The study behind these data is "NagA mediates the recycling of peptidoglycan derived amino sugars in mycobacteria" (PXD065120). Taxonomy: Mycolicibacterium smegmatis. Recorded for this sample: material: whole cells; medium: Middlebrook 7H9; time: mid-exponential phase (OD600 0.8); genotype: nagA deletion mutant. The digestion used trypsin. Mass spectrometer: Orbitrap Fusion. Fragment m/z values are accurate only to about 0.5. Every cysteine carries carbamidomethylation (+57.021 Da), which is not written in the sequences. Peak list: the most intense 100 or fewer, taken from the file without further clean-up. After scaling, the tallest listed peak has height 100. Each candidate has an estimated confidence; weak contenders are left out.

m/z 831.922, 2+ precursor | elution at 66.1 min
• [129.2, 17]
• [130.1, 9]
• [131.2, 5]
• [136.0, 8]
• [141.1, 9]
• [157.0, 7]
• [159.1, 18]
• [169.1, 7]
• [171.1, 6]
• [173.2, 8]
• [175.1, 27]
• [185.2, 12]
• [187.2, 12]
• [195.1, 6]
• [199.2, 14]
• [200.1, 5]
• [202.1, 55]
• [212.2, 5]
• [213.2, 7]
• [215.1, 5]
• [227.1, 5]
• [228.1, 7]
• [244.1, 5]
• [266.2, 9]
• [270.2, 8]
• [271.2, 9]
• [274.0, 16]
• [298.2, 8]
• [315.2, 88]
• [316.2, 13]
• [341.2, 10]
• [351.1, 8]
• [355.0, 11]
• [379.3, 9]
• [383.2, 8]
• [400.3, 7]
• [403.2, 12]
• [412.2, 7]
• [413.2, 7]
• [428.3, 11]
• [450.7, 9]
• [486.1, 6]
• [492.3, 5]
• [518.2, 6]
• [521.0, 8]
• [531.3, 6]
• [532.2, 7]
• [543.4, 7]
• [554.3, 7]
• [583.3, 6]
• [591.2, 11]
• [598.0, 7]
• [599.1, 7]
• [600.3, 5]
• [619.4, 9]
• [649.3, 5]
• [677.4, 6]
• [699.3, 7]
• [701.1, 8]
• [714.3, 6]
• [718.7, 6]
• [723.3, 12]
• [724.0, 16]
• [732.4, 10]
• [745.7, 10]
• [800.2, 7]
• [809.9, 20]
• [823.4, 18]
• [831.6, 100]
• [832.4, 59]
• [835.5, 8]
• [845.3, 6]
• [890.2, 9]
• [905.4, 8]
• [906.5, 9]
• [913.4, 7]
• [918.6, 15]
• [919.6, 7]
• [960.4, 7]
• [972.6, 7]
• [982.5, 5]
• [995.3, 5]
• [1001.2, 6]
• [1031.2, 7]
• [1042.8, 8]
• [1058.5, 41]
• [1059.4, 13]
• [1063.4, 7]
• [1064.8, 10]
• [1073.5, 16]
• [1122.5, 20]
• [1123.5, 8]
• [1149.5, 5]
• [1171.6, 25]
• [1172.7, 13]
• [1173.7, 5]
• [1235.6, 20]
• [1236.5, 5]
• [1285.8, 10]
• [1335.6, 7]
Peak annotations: y1 +R (175.1), y3 +EV (403.2), y4 +D (518.2), y6 +TI (732.4), y8 +GE (918.6), y10 +GM[+15.9949] (1122.5), y11 +L (1235.6), b2 +SN (202.1), b3 +L (315.2), b4 +I (428.3), y1-18 (157.0), b2-17 (185.2), b3-17 (298.2), b9-18 (913.4), a4 (400.3), y8 iso1 (919.6), y10 iso1 (1123.5), y11 iso1 (1236.5)
Proposed sequence: SNLILGM[+15.9949]GETIDEVR (99%)
Modified residues: oxidation on M7
Elemental formula: C69H119N19O26S
Explained intensity: 27%
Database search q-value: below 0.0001
Organism: Mycolicibacterium smegmatis
Measured neutral mass: 1661.829 Da
Order not fixed by the main ion series: S1-N2, G6-M7, G8-E9, T10-I11, E13-V14